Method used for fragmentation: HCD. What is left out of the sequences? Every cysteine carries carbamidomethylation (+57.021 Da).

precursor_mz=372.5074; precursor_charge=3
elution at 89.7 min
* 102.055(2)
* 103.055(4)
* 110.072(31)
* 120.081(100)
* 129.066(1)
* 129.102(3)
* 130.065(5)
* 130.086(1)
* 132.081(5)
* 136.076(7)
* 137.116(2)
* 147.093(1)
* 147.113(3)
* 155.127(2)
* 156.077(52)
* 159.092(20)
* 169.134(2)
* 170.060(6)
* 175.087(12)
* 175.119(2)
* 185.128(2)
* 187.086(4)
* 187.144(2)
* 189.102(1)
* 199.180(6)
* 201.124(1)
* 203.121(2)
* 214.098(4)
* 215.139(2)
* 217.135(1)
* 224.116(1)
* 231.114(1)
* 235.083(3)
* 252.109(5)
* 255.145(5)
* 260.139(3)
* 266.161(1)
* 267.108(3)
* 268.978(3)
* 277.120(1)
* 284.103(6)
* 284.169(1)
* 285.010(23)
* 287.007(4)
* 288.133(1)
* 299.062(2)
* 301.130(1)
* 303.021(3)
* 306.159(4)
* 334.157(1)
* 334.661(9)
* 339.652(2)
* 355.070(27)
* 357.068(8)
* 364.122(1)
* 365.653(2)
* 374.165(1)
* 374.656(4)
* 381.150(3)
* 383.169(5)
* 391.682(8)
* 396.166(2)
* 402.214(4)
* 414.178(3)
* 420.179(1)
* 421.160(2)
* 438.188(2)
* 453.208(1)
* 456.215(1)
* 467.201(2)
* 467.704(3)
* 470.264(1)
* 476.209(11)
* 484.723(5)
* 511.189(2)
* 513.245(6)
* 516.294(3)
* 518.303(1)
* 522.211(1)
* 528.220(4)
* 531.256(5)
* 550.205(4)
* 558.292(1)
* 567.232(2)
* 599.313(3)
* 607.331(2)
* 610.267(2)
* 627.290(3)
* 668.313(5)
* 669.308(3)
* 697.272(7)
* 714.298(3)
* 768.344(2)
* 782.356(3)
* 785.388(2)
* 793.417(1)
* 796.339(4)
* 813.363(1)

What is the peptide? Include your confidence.
#1 FWNHEFVH: secure

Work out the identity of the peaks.
102.055,E immonium
110.072,H immonium
120.081,F immonium
156.077,y1+
159.092,W immonium
224.116,internal NH-CO
252.109,internal NH
255.145,y2+
267.108,internal HE
277.120,internal EF
301.130,internal WN
306.159,a2+
334.157,b2+
334.661,y5++
381.150,internal NHE
383.169,y6-NH3++
391.682,y6++
396.166,internal HEF-H2O
402.214,y3+
414.178,internal HEF
438.188,internal WNH
476.209,y7-NH3++
484.723,y7++
513.245,y4-H2O+
528.220,internal NHEF
531.256,y4+
567.232,internal WNHE
668.313,y5+
697.272,b5-NH3+
714.298,b5+
782.356,y6+

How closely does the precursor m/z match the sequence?
Since the calculated m/z is 372.5068, the error works out to +1.7 ppm.

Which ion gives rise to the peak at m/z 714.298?
m/z 714.298 represents b5+, namely the first 5 residues (FWNHE), charge 1+.

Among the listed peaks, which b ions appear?
b2 and b5.

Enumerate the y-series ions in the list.
y1, y2, y3, y4, y5, y6 and y7.